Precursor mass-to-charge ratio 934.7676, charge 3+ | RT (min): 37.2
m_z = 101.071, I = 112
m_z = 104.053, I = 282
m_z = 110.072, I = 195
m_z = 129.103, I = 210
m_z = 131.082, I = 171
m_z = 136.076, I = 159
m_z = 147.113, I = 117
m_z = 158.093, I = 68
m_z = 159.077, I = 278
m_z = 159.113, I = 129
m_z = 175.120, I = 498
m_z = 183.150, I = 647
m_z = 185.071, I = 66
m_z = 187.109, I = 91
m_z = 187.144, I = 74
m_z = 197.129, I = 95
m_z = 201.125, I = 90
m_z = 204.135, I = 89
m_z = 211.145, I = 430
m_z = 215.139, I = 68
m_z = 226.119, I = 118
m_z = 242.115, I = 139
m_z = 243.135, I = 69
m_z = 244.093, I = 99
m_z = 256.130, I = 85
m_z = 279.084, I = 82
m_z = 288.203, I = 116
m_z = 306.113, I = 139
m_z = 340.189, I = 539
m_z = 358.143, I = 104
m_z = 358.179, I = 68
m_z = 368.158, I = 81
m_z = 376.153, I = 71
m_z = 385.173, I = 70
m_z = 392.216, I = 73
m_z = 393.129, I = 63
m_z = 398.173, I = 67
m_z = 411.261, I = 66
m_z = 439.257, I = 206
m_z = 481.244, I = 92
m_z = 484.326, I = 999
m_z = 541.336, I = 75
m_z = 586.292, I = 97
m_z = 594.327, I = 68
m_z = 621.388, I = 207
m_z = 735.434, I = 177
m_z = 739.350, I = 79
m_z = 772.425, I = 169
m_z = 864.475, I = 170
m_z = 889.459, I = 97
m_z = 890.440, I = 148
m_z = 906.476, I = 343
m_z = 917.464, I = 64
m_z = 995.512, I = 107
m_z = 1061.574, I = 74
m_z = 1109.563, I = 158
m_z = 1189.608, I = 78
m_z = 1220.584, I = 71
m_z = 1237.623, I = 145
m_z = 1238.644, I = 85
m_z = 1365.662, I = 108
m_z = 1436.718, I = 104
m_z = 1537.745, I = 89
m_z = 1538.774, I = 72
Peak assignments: {"y1 +R": 175.120, "y2 +I": 288.203, "y4 +PV": 484.326, "y5 +H": 621.388, "y6 +N": 735.434, "y7 +E": 864.475, "y8 +M": 995.512, "y9 +N": 1109.563, "y10 +Q": 1237.623, "y11 +Q": 1365.662, "y12 +A": 1436.718, "y13 +T": 1537.745, "b2 +SA": 159.077, "b3 +M[+15.9949]": 306.113, "y1-NH3": 158.093, "y10-NH3": 1220.584, "b3-CH4SO": 242.115, "a2": 131.082, "int PI-CO": 183.150, "int PV": 197.129, "int PI": 211.145, "int IE-CO": 215.139, "int IE": 243.135, "int NE": 244.093, "int M[+15.9949]M": 279.084, "int PIE": 340.189, "int EVM[+15.9949]-H2O": 358.143, "int M[+15.9949]PI": 358.179, "int EVM[+15.9949]": 376.153, "int M[+15.9949]MN": 393.129, "int PIEV": 439.257, "int PIEVM[+15.9949]": 586.292, "imm Q": 101.071, "imm M": 104.053, "imm H": 110.072}
Rank 1: SAM[+15.9949]PIEVM[+15.9949]MNETAQQNMENHPVIR - uncertain, 55%; alternatively SAM[+15.9949]PIEVMM[+15.9949]NETAQQNMENHPVIR - uncertain, 40%
These differ only in where the modification sits.
Organism: Homo sapiens; Neutral mass: 2801.281 Da

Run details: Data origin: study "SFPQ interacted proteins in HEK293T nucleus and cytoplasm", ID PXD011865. Origin (species): Homo sapiens. Recorded for this sample: strain: HEK293T; material: cytoplasmic fraction; extract: anti-SFPQ immunoprecipitation. Digestion enzyme: trypsin. MS/MS on LTQ Orbitrap Elite, fragmentation by HCD.